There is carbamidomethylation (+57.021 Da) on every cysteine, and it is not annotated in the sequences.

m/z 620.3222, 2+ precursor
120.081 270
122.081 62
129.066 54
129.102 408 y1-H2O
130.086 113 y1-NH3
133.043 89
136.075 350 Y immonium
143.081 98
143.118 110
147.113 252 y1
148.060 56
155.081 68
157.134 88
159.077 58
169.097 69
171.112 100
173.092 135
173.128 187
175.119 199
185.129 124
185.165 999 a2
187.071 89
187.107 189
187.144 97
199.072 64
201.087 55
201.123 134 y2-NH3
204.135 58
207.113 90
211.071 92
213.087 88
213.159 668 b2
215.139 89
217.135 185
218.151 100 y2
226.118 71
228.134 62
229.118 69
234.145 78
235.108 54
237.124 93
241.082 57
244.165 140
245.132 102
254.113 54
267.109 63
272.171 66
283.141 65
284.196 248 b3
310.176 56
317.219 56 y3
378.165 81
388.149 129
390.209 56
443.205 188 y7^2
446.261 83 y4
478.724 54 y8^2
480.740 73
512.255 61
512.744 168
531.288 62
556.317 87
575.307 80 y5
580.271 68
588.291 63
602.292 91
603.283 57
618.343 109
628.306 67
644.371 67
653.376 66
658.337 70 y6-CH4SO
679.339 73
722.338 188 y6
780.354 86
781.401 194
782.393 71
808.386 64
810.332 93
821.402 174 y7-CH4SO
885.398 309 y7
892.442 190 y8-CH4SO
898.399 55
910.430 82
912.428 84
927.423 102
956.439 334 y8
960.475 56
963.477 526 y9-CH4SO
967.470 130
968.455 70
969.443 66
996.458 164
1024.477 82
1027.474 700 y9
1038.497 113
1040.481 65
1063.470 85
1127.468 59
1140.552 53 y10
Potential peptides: {"VLAAYM(ox)EEVAK": "near certain, 99%"}
Modifications: oxidation on M6
Monoisotopic mass: 1238.6217 Da
Explained intensity: 47%
Bond coverage: 10 of 10
Residues whose order the peaks leave open: none

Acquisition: Peptides were produced with trypsin as the protease. Fragmentation used: HCD.